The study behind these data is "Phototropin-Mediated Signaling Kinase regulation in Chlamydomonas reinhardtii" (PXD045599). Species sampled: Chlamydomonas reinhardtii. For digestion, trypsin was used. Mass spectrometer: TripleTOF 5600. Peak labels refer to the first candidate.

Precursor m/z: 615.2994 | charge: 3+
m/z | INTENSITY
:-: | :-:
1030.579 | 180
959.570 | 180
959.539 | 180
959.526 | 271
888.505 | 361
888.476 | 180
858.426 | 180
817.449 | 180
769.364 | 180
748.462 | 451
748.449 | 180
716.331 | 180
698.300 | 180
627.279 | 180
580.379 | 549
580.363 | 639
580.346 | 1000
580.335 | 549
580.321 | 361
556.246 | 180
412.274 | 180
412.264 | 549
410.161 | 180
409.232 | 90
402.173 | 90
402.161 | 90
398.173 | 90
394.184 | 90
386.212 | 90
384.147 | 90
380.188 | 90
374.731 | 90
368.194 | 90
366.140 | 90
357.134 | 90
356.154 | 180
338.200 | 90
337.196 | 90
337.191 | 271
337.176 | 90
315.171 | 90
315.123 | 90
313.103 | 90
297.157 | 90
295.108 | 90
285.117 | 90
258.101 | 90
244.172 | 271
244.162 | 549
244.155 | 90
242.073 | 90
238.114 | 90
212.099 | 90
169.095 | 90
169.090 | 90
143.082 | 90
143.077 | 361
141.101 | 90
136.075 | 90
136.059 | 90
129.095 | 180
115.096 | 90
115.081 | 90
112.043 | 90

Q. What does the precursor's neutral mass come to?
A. Computed: 1842.876 Da. Method: (m/z − 1.00728) × 3.

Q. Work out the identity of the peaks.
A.
580.346: y6
244.162: y2
412.264: y4
888.505: y10-H3PO4
337.191: int(PAPA)
959.526: y11-H3PO4
627.279: b8-H2O
698.300: b9-H2O
716.331: b9
748.449: y8
817.449: y9-H3PO4
1030.579: y12-H3PO4
143.082: b2
384.147: b5-H2O
402.161: b5
409.232: y9-H3PO4++

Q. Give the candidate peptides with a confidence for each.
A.
#1 AADGSAATAAAAS(ph)PAPAPAPK (confidence 99%)

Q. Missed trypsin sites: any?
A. No missed cleavages.

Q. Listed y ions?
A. y2, y4, y6 and y8.

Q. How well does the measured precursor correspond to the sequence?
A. Compared with the calculated m/z (615.2910), the error amounts to +13.6 ppm.